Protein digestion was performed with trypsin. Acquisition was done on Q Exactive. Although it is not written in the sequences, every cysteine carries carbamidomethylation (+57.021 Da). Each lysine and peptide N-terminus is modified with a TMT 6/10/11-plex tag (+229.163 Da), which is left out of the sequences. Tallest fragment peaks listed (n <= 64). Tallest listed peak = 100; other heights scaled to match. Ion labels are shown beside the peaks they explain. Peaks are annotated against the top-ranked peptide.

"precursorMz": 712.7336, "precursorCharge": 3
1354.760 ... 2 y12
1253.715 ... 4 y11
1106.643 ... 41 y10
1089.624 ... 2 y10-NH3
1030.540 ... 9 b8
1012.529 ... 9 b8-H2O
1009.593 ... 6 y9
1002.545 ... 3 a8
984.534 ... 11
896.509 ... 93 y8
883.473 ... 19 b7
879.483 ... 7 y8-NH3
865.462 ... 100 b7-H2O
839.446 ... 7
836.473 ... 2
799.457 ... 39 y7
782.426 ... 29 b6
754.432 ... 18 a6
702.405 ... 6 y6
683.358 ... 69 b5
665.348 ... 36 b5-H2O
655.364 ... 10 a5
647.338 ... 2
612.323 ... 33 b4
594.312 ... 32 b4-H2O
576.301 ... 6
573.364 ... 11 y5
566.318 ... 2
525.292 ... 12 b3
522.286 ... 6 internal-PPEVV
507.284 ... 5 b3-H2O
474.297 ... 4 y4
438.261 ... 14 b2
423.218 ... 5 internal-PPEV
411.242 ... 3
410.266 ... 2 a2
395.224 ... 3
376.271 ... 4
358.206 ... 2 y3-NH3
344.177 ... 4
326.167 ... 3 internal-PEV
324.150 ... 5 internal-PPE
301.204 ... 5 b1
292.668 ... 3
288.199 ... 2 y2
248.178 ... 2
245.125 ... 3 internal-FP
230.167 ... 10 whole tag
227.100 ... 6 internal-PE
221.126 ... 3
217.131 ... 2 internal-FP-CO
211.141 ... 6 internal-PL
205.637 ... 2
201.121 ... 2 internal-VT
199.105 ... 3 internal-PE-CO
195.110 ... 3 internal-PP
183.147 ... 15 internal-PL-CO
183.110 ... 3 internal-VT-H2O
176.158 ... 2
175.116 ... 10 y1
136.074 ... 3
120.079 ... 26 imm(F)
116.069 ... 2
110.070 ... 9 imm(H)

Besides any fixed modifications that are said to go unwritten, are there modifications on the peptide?
Negative.

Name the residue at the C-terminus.
Arginine, R.

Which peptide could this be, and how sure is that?
1) AHSSAVTFPLPPEVVSLR [99%]

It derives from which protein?
Calx-beta domain-containing protein (NEMVEDRAFT_v1g107201, A7S789), residues 562 to 579.

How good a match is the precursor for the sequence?
The calculated value is m/z 712.7387, and the resulting error is -7.1 ppm.

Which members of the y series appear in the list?
y1, y2, y4, y5, y6, y7, y8, y9, y10, y11 and y12.

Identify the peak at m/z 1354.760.
m/z 1354.760: y12, the last 12 residues (TFPLPPEVVSLR), charge 1+.